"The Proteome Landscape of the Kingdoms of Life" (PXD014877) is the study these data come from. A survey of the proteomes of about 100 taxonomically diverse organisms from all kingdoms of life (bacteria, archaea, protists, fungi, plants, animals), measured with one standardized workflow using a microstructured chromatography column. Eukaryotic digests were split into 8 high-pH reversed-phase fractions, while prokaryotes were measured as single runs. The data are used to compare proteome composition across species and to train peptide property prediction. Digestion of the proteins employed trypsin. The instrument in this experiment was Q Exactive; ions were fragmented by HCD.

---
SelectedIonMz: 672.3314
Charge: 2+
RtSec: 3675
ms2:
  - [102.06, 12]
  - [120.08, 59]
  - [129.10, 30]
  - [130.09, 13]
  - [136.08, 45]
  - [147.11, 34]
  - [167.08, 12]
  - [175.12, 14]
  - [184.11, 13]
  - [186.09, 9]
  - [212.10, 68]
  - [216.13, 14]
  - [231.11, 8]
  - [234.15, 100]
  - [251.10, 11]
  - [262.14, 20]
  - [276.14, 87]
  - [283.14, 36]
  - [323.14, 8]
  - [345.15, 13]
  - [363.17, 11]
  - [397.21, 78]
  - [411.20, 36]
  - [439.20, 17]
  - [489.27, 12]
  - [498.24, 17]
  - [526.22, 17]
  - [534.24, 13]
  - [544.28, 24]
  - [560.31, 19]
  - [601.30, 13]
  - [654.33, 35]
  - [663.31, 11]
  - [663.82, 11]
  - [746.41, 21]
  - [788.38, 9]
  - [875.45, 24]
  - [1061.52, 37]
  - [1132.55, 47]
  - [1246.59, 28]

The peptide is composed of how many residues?
13 amino acid residues.

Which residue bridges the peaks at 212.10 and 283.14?
The residue mass of alanine (A) is 71.04, which matches the gap of 71.04.

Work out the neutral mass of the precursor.
Taking the proton mass 1.00728 off the m/z and then multiplying by 2 gives 1342.648 Da.

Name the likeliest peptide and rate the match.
{"PNAGEESVANLDK": 0.90}

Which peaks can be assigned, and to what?
imm E 102.06 | y1-H2O 129.10 | y1-NH3 130.09 | y1 147.11 | a2 184.11 | b2 212.10 | y2 262.14 | b3 283.14 | b4-NH3 323.14 | y4 489.27 | y5 560.31 | parent-NH3^2+ 663.82 | y7 746.41 | y8 875.45 | y10 1061.52 | y11 1132.55 | y12 1246.59

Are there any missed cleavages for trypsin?
None were missed.

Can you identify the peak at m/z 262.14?
The ion y2 gives the peak at m/z 262.14; it corresponds to the last 2 residues (DK), charge 1+.

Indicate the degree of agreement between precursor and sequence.
Taking 672.3255 as the calculated m/z, the error equals +8.8 ppm.